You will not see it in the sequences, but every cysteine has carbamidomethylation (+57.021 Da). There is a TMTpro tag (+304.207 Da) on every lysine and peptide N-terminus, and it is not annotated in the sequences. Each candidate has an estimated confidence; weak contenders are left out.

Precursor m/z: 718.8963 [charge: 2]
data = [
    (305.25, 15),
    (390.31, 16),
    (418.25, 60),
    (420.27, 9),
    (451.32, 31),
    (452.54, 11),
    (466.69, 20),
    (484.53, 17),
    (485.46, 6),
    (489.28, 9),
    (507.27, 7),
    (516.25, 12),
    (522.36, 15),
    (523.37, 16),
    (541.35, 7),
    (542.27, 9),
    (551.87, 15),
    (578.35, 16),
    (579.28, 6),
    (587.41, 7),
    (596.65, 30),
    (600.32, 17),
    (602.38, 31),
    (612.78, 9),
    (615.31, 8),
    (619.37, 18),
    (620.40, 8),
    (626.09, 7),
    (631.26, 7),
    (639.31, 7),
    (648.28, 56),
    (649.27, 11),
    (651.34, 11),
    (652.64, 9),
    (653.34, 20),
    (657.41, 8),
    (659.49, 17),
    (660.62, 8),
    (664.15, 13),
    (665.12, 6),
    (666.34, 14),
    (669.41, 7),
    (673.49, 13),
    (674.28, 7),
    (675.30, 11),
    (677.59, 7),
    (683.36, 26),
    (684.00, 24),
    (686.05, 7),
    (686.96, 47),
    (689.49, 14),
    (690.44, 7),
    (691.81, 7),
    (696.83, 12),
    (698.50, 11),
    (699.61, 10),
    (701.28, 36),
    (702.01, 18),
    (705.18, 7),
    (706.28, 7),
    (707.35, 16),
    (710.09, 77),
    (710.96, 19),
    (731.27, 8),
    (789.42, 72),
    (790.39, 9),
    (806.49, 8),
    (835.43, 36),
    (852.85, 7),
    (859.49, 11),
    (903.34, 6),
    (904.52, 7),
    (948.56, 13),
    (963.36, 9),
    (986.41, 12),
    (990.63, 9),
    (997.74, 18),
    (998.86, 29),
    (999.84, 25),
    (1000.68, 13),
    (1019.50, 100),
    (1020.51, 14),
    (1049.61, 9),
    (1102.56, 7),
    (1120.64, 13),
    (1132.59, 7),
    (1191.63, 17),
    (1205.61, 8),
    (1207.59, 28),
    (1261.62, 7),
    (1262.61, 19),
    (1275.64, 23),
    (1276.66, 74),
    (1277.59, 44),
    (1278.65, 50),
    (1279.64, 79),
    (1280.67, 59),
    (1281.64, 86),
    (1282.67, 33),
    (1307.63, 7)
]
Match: ICQELTAAAR
How sure: very strong, 99%
PTMs: only the fixed ones
Precursor mass error: +0.2 ppm
Cleavages seen: 9 of 9
Source protein: Threonine--tRNA ligase, mitochondrial (TARS2, Q9BW92)
Taxon: Homo sapiens
Neutral mass: 1435.778 Da
Matched peaks:
1019.50  y9
710.09  precursor-H2O++
418.25  b1
835.43  b4
602.38  y6
1262.61  b9
1191.63  b8
390.31  a1
578.35  b2
689.49  b3-NH3
1020.51  y9 iso1
1120.64  b7
948.56  b5
859.49  y8
1049.61  b6
489.28  y5
731.27  y7
706.28  b3
690.44  b3-NH3 iso1
1102.56  b7-H2O
579.28  b2 iso1

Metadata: Sample from Homo sapiens. The study asks which host proteins associate with Zika virus subgenomic flaviviral RNA (sfRNA) during infection. HEK293 cells expressing a BoxB-tagged sfRNA or a control RNA motif together with the BASU biotin ligase were infected with Zika virus or mock-infected, and biotinylated proteins were captured on streptavidin and quantified by isobaric-labelled LC-MS/MS. The sample: strain: HEK293; material: streptavidin pulldown of cell lysate; extract: biotinylated proteins (BASU proximity labelling, streptavidin enrichment); mixed conditions: ZIKV sfRNA-BoxB or control RNA motif, Zika virus or mock infection. The peptides come from proteins digested with trypsin. Instrument: Q Exactive HF; fragmentation: CID. Fragment tolerance: 0.5 m/z.